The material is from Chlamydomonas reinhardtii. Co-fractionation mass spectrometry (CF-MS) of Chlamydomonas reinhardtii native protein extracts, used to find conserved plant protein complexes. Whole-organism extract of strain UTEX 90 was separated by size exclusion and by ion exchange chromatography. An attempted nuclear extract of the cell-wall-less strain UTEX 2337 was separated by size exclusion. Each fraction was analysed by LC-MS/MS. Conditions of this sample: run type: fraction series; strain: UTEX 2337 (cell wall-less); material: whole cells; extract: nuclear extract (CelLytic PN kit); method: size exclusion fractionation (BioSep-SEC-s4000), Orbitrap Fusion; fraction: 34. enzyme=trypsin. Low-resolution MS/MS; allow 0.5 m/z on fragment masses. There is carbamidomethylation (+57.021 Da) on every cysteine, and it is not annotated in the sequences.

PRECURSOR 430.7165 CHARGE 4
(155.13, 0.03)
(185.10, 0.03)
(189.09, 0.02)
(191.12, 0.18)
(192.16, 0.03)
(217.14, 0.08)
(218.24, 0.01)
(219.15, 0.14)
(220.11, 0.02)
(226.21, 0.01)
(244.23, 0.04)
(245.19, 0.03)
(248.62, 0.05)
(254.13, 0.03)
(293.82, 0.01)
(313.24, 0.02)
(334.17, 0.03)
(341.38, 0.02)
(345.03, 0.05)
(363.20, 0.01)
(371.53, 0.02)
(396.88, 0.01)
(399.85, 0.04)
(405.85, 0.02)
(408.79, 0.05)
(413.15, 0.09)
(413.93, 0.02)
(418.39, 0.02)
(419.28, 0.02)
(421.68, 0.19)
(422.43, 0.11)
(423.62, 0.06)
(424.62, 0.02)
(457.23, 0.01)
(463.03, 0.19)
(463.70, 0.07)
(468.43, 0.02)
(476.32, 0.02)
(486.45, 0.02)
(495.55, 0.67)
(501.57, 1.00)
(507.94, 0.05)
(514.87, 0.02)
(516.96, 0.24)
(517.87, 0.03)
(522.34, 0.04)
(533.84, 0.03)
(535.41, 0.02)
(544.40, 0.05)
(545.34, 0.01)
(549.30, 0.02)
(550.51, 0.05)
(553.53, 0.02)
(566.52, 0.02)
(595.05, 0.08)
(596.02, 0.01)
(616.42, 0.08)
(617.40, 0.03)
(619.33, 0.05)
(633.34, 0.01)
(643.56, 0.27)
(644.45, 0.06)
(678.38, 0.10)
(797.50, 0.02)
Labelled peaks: 468.43 is y_8 2+, 516.96 is y_9 2+ +P, 595.05 is y_11 2+ +GV, 643.56 is y_12 2+ +P, 463.03 is y_13 3+ +T, 501.57 is y_14 3+ +D, 219.15 is b_2 +AF, 334.17 is b_3 +D, 244.23 is y_2-H2O, 495.55 is y_14-H2O 3+, 191.12 is a_2
Candidate: AFDTPGVPHGHQLTSR (99%)
Chemical formula: C75H114N24O23; Calculated mass: 1718.8489 Da; Precursor error: -6.9 ppm; Bonds covered: 6 of 15; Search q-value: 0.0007; Taxon: Chlamydomonas reinhardtii; Measured neutral mass: 1718.837 Da